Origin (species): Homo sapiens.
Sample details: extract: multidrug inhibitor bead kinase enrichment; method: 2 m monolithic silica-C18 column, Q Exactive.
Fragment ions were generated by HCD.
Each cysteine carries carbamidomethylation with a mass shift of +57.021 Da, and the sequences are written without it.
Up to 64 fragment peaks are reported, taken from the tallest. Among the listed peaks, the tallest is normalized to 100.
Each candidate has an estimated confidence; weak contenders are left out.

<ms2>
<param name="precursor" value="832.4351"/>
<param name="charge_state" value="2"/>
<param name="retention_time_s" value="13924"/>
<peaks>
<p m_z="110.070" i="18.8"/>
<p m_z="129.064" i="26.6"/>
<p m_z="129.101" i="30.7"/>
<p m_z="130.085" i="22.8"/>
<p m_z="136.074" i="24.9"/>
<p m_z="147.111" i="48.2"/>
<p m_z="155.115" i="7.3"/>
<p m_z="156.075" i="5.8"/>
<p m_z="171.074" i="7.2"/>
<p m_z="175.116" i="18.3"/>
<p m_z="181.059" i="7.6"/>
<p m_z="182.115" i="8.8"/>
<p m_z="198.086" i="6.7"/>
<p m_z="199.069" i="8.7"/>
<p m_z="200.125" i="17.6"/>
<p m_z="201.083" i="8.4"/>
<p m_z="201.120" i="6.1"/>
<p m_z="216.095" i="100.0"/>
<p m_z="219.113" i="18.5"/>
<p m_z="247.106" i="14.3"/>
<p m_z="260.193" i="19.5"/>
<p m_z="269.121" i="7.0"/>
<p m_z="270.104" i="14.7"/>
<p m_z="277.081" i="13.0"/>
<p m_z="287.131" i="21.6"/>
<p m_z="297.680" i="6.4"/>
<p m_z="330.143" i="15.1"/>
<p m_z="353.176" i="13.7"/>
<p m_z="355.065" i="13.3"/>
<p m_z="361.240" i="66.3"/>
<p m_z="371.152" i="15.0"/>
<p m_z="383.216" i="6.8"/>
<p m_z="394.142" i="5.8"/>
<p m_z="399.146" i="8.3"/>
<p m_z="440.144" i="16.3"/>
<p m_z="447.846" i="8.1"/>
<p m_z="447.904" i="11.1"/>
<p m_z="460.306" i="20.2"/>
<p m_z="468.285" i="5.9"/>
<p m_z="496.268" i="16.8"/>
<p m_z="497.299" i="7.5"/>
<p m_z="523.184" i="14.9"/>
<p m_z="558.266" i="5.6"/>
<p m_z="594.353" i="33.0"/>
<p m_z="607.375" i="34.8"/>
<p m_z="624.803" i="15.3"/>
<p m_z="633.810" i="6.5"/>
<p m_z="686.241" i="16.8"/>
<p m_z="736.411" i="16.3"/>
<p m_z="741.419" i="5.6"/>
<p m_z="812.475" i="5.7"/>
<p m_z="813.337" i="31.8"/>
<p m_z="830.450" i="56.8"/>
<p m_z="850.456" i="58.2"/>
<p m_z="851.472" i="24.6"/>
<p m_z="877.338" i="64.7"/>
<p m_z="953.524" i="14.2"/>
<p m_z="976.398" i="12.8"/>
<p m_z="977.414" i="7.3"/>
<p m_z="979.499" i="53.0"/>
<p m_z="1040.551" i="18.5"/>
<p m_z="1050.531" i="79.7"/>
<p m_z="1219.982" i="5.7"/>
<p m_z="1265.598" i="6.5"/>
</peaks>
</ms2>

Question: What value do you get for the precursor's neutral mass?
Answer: Multiplying (m/z − 1.00728) by 2 gives a neutral mass of 1662.856 Da.

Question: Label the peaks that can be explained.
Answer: 129.10 is y_1-H2O, 130.09 is y_1-NH3, 147.11 is y_1, 260.19 is y_2, 269.12 is internal TNA-H2O, 287.13 is internal TNA, 361.24 is y_3, 460.31 is y_4, 607.38 is y_5, 624.80 is y_11-NH3++, 736.41 is y_6, 850.46 is y_7, 979.50 is y_8, 1050.53 is y_9

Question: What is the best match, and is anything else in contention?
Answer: NKRTNAENEFVTIK
Confidence in the match: 99%

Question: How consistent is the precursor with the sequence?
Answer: The calculated m/z equals 832.4417; accordingly, the error equals -8.0 ppm.

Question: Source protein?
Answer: Keratin, type II cytoskeletal 1 (KRT1, P04264), residues 275 to 288.

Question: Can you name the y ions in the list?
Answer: y1, y2, y3, y4, y5, y6, y7, y8 and y9.

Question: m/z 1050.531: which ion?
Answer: m/z 1050.531 = y_9; the last 9 residues (AENEFVTIK), charge 1+.